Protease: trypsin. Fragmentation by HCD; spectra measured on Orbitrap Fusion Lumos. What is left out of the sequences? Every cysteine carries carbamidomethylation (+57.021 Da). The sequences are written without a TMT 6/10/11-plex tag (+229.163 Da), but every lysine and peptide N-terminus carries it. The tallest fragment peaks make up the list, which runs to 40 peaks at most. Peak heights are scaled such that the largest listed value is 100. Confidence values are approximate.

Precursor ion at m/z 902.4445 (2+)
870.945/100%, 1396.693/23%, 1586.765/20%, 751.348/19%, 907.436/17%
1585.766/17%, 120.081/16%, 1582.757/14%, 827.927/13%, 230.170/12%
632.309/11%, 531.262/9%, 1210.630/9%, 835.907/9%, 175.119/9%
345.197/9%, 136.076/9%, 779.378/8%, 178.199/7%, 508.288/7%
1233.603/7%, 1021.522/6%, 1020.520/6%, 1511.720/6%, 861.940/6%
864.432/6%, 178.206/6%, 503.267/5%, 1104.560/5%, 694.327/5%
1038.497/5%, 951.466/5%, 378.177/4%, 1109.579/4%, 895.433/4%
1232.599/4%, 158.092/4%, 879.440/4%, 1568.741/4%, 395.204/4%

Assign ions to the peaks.
m/z 175.119: y_1 +R
m/z 395.204: y_3 +YG
m/z 508.288: y_4 +L
m/z 345.197: b_1 +D
m/z 531.262: b_3 +GE
m/z 632.309: b_4 +T
m/z 779.378: b_5 +F
m/z 907.436: b_6 +Q
m/z 1020.520: b_7 +L
m/z 158.092: y_1-NH3
m/z 378.177: y_3-NH3
m/z 879.440: y_7-H2O
m/z 1232.599: b_9-CH4SO
m/z 503.267: a_3
m/z 120.081: imm. F
m/z 136.076: imm. Y
m/z 230.170: tag ion
m/z 1021.522: b_7 M+1

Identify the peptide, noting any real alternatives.
#1 DGETFQLM[+15.9949]ELYGR, 99%

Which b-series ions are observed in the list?
b1, b3, b4, b5, b6 and b7.

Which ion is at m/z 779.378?
The peak at m/z 779.378 comes from b_5, that is, the first 5 residues (DGETF), charge 1+.

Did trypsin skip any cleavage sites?
Zero missed sites.

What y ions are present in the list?
y1, y3 and y4.